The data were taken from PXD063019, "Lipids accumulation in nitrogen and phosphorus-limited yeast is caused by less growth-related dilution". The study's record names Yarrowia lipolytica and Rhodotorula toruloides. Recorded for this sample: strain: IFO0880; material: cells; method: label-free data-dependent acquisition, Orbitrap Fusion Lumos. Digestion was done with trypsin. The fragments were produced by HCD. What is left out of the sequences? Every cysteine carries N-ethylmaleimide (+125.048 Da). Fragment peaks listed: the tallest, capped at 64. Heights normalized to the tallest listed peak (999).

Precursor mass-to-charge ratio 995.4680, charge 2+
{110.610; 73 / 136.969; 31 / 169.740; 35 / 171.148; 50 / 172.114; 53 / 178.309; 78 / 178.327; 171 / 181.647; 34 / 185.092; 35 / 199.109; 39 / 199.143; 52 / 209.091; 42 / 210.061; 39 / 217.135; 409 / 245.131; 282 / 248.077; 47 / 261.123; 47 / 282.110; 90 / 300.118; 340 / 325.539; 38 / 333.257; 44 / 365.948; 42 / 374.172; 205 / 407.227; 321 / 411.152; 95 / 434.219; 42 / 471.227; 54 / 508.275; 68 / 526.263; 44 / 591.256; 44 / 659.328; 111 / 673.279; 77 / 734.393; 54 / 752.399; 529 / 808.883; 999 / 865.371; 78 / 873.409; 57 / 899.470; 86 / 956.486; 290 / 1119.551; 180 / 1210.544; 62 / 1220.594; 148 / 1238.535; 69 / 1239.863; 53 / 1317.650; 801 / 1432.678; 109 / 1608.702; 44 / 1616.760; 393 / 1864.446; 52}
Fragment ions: y(3) at 407.227; y(4) at 508.275; y(6) at 752.399; y(7) at 899.470; y(8) at 956.486; y(9) at 1119.551; y(10) at 1220.594; y(11) at 1317.650; y(11)^2+ at 659.328; y(12) at 1432.678; y(14) at 1616.760; y(14)^2+ at 808.883; y(15)^2+ at 873.409; b(2) at 245.131; b(3) at 374.172; b(4) at 471.227; b(6) at 673.279; b(11) at 1238.535; y(6)-H2O at 734.393; a(2) at 217.135; a(11) at 1210.544; internal-PS at 185.092; internal-PT at 199.109; internal-PY at 261.123; internal-PSD-H2O at 282.110; internal-PSD at 300.118
Leading candidate: MLEPSDPTYGFPFTPYK
Match probability: 99%
Modified residues: none; Monoisotopic mass: 1988.9230 Da; Precursor mass error: -0.8 ppm; Share of listed intensity explained: 82%; Bond coverage: 12 of 16; Precursor neutral mass: 1988.921 Da